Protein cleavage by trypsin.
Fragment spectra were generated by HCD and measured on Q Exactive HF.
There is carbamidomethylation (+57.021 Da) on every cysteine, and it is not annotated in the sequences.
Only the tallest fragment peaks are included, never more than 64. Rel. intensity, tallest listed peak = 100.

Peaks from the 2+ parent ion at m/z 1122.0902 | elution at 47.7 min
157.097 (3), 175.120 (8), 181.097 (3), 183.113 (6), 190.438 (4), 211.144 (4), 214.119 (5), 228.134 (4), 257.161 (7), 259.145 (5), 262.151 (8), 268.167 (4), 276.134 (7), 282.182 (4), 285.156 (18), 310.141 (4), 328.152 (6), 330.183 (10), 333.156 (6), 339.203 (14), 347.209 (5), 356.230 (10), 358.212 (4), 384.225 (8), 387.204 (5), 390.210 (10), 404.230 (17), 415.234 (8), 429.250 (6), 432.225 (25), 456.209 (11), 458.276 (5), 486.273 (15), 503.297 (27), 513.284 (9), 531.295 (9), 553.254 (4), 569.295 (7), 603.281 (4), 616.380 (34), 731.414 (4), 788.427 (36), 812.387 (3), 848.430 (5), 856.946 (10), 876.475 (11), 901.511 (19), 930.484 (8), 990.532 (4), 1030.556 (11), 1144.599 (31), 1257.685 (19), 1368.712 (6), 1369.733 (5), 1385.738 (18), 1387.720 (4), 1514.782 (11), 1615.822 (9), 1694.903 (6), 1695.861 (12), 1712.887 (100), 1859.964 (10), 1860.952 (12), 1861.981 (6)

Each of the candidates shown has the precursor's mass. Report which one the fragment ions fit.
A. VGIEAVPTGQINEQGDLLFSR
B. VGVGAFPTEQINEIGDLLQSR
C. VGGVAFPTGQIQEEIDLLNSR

The peptide is VGVGAFPTEQINEIGDLLQSR (B).

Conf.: 99%
Ions assigned: 175.120 = y1+, 262.151 = y2+, 390.210 = y3+, 503.297 = y4+, 616.380 = y5+, 731.414 = y6+, 788.427 = y7+, 901.511 = y8+, 1030.556 = y9+, 1144.599 = y10+, 1257.685 = y11+, 1385.738 = y12+, 1514.782 = y13+, 1615.822 = y14+, 1712.887 = y15+, 856.946 = y15++, 1859.964 = y16+, 930.484 = y16++, 157.097 = b2+, 384.225 = b5+, 531.295 = b6+, 486.273 = y4-NH3+, 1368.712 = y12-NH3+, 1695.861 = y15-NH3+, 848.430 = y15-NH3++, 513.284 = b6-H2O+, 356.230 = a5+, 214.119 = int(GVG), 228.134 = int(IN), 276.134 = int(GAF), 285.156 = int(GVGA), 310.141 = int(PTE-H2O), 328.152 = int(PTE), 456.209 = int(PTEQ), 569.295 = int(PTEQI), 1860.952 = y16+ iso1